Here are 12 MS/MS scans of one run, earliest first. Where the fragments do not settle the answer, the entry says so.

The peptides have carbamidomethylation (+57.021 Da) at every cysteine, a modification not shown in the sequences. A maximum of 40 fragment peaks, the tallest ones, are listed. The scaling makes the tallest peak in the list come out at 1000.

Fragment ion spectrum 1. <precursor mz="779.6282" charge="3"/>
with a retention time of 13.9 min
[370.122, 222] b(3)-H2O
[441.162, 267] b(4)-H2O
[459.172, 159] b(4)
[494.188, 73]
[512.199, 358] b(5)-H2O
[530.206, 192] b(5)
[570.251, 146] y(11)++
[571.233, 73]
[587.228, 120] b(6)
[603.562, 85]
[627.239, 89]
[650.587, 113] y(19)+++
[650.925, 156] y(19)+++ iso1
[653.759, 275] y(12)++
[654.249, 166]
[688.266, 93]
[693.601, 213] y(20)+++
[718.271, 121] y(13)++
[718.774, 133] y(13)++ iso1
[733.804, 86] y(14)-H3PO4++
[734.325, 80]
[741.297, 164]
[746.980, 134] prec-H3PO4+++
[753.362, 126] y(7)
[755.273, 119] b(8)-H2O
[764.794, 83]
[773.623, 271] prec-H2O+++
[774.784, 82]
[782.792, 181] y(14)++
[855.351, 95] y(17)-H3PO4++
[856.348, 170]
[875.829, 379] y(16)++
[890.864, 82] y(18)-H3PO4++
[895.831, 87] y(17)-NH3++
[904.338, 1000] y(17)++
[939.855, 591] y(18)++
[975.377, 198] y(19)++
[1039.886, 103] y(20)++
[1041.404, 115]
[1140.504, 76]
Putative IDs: {"EEEAAGGEEES[Phospho]PDSSPHGEASR": 0.65, "EEEAAGGEEESPDSS[Phospho]PHGEASR": 0.20}

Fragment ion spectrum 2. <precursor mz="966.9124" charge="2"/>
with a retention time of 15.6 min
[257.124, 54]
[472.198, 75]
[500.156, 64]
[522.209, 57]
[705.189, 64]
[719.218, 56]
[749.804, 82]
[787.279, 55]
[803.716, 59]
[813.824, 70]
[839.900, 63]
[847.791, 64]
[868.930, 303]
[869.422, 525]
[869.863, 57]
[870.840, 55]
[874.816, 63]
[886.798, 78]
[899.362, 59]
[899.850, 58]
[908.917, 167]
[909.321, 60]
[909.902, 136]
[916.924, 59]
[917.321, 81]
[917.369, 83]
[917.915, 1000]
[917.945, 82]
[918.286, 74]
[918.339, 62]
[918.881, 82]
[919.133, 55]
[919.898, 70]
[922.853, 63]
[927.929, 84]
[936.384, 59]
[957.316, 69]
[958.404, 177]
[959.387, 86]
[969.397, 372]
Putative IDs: no reliable match

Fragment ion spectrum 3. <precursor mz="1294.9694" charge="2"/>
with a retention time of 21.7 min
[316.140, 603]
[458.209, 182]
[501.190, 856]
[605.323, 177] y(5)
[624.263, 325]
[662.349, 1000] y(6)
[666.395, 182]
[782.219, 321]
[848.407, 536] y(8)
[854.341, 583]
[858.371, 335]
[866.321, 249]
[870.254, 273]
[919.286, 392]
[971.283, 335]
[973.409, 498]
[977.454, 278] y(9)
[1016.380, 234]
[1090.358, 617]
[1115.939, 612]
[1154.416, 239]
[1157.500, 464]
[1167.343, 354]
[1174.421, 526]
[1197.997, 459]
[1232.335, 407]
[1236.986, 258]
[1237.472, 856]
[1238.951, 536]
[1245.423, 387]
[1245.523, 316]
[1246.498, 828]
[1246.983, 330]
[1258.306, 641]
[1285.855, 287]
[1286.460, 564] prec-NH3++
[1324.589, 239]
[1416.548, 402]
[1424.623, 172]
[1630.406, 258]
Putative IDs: {"NQSGATTS[Phospho]SGDTES[Phospho]EEGEGETTVR": 0.10, "NQSGATTSSGDT[Phospho]ES[Phospho]EEGEGETTVR": 0.10, "NQSGATTSS[Phospho]GDTES[Phospho]EEGEGETTVR": 0.10, "NQS[Phospho]GATTSSGDTES[Phospho]EEGEGETTVR": 0.05}

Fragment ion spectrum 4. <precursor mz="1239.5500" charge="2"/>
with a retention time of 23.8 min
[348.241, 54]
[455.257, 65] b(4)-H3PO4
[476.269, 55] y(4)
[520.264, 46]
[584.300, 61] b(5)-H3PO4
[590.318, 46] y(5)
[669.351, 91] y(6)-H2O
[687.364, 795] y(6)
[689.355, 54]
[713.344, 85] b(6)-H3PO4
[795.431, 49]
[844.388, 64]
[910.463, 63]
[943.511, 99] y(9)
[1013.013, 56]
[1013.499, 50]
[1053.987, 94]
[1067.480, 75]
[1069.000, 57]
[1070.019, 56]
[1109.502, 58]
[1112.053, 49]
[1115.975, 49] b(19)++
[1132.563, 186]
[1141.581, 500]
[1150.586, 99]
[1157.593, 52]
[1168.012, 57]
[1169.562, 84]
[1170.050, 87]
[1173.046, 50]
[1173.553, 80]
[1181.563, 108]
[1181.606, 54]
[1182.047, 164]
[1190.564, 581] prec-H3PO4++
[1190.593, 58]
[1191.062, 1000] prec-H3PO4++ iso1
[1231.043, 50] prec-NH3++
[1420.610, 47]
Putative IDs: {"KES[Phospho]KEEETS[Phospho]IDVAGKPNEVTK": 0.45, "KES[Phospho]KEEET[Phospho]SIDVAGKPNEVTK": 0.20, "KESKEEET[Phospho]S[Phospho]IDVAGKPNEVTK": 0.20}

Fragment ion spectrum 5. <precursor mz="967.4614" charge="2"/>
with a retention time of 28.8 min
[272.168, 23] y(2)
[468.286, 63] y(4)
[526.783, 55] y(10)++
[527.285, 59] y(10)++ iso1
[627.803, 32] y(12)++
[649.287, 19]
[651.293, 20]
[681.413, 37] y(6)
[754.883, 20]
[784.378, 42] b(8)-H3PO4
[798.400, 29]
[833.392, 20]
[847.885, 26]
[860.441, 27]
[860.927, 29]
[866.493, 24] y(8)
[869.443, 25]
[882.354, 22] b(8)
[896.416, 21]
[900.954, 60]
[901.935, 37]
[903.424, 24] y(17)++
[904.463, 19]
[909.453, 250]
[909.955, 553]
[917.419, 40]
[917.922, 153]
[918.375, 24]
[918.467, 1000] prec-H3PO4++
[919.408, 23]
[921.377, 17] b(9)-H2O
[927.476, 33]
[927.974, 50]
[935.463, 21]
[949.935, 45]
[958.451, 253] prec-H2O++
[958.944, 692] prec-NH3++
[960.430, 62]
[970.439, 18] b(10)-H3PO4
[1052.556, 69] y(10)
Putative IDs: {"QLSALS[Phospho]SDGEGQGRPVPR": 0.50, "QLS[Phospho]ALSSDGEGQGRPVPR": 0.30, "QLSALSS[Phospho]DGEGQGRPVPR": 0.10}

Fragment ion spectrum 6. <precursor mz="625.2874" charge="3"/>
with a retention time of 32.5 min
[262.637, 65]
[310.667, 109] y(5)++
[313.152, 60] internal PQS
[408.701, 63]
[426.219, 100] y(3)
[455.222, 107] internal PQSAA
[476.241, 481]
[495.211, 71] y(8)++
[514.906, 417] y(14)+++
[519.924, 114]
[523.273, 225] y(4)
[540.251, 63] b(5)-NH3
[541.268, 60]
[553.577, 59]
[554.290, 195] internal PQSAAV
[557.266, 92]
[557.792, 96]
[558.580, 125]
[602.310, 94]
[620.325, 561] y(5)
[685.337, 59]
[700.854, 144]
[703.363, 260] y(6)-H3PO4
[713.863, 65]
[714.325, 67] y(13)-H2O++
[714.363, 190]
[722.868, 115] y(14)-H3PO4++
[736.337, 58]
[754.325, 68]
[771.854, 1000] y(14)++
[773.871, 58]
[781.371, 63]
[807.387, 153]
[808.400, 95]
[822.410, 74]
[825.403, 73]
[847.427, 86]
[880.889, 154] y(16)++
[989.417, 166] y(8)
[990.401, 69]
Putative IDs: {"LSMPQSAAVSTT[Phospho]PPHNR": 0.55, "LSMPQSAAVS[Phospho]TTPPHNR": 0.40}

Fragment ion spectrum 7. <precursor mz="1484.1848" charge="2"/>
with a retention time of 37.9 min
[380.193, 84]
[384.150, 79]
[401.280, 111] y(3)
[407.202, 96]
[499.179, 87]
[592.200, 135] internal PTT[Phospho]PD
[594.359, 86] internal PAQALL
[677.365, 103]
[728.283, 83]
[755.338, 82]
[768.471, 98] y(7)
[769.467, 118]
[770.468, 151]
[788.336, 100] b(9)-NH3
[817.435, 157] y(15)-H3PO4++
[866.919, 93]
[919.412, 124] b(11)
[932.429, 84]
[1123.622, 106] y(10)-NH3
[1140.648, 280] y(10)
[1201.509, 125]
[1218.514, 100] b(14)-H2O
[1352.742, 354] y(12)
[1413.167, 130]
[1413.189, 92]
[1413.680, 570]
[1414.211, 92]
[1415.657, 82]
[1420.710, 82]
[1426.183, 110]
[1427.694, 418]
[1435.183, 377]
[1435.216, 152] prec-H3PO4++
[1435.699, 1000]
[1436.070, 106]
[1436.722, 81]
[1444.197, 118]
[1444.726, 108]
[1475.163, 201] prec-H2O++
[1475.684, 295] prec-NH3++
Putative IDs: {"TNSGISSASGGSTEPTT[Phospho]PDSERPAQALLR": 0.55}

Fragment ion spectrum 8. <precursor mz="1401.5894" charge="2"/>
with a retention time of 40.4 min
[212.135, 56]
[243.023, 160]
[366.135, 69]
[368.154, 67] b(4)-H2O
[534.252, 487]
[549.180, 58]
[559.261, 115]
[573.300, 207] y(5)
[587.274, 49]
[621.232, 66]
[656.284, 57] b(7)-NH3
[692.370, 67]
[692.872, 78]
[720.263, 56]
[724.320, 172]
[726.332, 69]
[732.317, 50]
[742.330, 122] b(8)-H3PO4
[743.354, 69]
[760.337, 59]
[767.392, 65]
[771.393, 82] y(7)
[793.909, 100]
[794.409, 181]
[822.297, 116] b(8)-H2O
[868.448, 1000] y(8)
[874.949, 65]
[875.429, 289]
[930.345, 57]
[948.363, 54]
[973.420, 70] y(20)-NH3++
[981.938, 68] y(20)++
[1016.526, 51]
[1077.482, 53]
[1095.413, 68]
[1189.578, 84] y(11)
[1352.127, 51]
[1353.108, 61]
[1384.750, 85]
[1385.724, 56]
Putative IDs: {"NSPSSSLS[Phospho]PGSGGTDSDSSFPPTPTAER": 0.40, "NS[Phospho]PSSSLSPGSGGTDSDSSFPPTPTAER": 0.05}

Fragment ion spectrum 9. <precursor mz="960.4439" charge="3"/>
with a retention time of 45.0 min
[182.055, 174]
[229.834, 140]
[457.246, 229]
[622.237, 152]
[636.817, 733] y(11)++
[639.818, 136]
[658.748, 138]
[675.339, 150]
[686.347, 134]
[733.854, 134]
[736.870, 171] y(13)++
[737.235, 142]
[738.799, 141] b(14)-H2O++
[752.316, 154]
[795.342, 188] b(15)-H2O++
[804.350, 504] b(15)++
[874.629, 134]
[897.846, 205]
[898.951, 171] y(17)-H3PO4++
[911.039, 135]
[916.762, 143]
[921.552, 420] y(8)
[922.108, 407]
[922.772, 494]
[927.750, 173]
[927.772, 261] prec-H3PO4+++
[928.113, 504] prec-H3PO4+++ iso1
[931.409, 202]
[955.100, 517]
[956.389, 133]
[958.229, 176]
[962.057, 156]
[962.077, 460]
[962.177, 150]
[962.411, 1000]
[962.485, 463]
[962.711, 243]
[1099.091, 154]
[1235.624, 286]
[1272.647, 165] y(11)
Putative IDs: {"NQSPTEAEKPASS[Phospho]SLPSS[Phospho]PPPQLLTR": 0.15, "NQS[Phospho]PTEAEKPASSSLPSS[Phospho]PPPQLLTR": 0.10, "NQSPTEAEKPAS[Phospho]SSLPSS[Phospho]PPPQLLTR": 0.10, "NQSPTEAEKPASSS[Phospho]LPSS[Phospho]PPPQLLTR": 0.10}

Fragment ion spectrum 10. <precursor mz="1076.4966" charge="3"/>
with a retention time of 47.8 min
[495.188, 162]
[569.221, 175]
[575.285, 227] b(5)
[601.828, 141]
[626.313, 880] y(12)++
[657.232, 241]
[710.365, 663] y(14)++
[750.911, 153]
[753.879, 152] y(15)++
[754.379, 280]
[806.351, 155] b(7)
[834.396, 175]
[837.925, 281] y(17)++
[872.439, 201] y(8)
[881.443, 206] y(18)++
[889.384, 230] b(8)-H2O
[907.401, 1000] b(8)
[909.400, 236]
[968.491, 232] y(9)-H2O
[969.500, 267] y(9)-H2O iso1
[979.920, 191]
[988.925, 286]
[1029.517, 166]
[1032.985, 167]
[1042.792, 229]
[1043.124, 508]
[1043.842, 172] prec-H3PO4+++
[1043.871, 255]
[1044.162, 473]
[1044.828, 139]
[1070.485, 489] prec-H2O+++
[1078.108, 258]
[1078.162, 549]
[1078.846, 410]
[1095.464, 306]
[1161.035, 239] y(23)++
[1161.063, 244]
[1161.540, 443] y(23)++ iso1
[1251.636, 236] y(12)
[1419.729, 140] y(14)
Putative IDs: {"M[Oxidation]LSVQCATPS[Phospho]PPTSPASPAPPANPLSSESPR": 0.65, "M[Oxidation]LSVQCATPSPPTS[Phospho]PASPAPPANPLSSESPR": 0.15, "M[Oxidation]LSVQCATPSPPT[Phospho]SPASPAPPANPLSSESPR": 0.05}

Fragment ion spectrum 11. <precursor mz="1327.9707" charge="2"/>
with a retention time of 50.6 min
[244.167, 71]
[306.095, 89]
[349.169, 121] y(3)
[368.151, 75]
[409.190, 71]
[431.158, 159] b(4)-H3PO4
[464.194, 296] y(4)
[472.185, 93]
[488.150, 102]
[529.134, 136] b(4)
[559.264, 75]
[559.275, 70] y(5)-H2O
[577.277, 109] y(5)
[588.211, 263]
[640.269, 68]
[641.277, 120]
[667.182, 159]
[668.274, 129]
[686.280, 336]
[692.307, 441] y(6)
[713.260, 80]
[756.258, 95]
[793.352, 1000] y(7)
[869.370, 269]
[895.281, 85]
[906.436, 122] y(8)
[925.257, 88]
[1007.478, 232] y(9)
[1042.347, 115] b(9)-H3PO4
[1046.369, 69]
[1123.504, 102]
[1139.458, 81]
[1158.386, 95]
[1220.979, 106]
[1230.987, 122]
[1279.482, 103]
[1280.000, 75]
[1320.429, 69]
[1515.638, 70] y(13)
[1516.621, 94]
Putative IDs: {"VDS[Phospho]M[Oxidation]SS[Phospho]VEEDDYDTLTDIDSDK": 0.45, "VDS[Phospho]M[Oxidation]S[Phospho]SVEEDDYDTLTDIDSDK": 0.25, "VDSM[Oxidation]S[Phospho]S[Phospho]VEEDDYDTLTDIDSDK": 0.15}

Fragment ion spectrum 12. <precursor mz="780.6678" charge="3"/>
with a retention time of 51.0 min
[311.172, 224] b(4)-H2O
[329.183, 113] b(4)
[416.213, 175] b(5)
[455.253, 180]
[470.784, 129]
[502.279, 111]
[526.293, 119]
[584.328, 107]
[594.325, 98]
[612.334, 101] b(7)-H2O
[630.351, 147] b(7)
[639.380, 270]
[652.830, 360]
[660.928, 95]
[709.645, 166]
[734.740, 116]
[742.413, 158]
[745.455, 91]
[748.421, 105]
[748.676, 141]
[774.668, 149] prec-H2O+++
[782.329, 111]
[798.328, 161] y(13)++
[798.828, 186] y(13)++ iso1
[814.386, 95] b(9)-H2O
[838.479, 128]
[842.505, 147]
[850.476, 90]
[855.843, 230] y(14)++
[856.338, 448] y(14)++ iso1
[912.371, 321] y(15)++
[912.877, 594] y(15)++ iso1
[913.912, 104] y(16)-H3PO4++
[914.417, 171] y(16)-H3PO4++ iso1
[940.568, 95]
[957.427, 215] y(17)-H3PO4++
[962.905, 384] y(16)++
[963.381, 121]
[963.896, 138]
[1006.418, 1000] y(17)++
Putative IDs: {"AGSISTLDSLDFARYS[Phospho]DDGNR": 0.45, "AGSISTLDSLDFARY[Phospho]SDDGNR": 0.40}

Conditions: This one is from Homo sapiens. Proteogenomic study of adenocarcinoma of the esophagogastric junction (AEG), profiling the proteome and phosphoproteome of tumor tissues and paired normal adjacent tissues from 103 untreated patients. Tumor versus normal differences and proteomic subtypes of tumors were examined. Enzyme used for proteolysis: trypsin. Note that the instrument was autoflex.